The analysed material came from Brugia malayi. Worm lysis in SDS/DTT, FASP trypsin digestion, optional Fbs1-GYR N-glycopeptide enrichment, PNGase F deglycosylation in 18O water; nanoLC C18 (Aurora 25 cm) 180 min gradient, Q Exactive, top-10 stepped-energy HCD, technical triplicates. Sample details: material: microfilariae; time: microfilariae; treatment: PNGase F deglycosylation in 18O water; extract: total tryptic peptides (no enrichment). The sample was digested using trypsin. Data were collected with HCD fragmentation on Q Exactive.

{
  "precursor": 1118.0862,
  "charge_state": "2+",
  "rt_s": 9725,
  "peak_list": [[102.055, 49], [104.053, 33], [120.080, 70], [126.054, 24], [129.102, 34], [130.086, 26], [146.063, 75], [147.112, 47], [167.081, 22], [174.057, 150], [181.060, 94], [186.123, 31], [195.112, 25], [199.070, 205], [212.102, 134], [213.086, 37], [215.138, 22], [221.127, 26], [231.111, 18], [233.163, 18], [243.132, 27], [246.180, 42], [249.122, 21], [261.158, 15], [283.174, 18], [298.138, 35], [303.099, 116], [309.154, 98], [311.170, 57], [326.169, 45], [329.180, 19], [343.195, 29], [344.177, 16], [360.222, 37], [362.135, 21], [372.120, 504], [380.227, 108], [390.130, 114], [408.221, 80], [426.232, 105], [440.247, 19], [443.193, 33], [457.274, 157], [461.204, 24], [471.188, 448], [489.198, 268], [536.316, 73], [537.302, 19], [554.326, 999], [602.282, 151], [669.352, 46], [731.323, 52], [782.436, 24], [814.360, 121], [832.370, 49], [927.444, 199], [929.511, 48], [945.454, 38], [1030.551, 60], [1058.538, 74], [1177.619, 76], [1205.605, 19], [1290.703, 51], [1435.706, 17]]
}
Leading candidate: [+42.0106]-MESVLETLLFTFIDPPNVK (prob. 99%)
Formula: C104H163N21O31S; Monoisotopic mass: 2234.1545 Da; Precursor error: +1.5 ppm; Intensity explained: 87%; Species: Brugia malayi; Measured neutral mass: 2234.158 Da
Marked peaks:
y5	554.326
b3-H2O	372.120
b4-H2O	471.188
b4	489.198
b8-H2O	927.444
y4	457.274
b5	602.282
b1	174.057
int(PN)	212.102
b7-H2O	814.360
b2	303.099
b3	390.130
int(PPN)	309.154
int(PPNV)	408.221
y10	1177.619
a1	146.063
b9	1058.538
imm F	120.080
y9	1030.551
int(PNV)	311.170
b6	731.323
y11	1290.703
imm E	102.055
b7	832.370
y8	929.511
y1	147.112
y6	669.352
int(IDP)	326.169
y2	246.180
b8	945.454
y3	360.222
int(DP)	213.086
y1-H2O	129.102
imm M	104.053
y3-NH3	343.195
int(LE)	243.132
y1-NH3	130.086
int(FT-CO)	221.127
int(PP)	195.112
a4	461.204
y7	782.436
int(TL)	215.138
int(FT)	249.122
a3	362.135
b10	1205.605
y5-NH3	537.302
y4-NH3	440.247
int(FT-H2O)	231.111
int(LF-CO)	233.163
b12-H2O	1435.706
int(LET)	344.177
int(LF)	261.158